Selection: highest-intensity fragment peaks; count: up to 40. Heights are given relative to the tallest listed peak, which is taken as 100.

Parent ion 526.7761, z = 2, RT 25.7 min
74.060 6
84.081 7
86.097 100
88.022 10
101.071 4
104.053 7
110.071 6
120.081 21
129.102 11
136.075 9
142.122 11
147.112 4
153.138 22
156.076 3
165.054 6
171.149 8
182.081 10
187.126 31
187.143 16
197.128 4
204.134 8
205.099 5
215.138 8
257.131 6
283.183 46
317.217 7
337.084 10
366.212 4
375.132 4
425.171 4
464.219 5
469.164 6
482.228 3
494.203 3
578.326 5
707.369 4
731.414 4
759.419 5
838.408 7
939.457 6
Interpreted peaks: 86.097 = Imm-L/I, 120.081 = Imm-F, 187.143 = a_2, 129.102 = y_1-H2O, 204.134 = y_2, 215.138 = b_2, 838.408 = y_7, 104.053 = Imm-M, 317.217 = y_3, 84.081 = Imm-K-NH3, 74.060 = Imm-T, 939.457 = y_8, 578.326 = y_5, 375.132 = internal-MEN, 147.112 = y_1, 707.369 = y_6, 197.128 = b_2-H2O
Top hit: ITMENFLGK (prob. 0.99)
Mods: none | Chemical formula: C47H77N11O14S | Precursor error: +0.4 ppm | Backbone bonds with an ion: 7 of 8 | From protein: Arylsulfatase L (ARSL, P51690) | Organism: Homo sapiens

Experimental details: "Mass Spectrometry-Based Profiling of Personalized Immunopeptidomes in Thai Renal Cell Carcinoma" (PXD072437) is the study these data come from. Sample source (organism): Homo sapiens. Experimental condition: material: kidney tumour tissue; clinical group: renal cell carcinoma; extract: HLA class I immunopeptides (W6/32 immunoprecipitation); fraction: 5. Digestion enzyme: none used. Spectrometer: Q Exactive HF.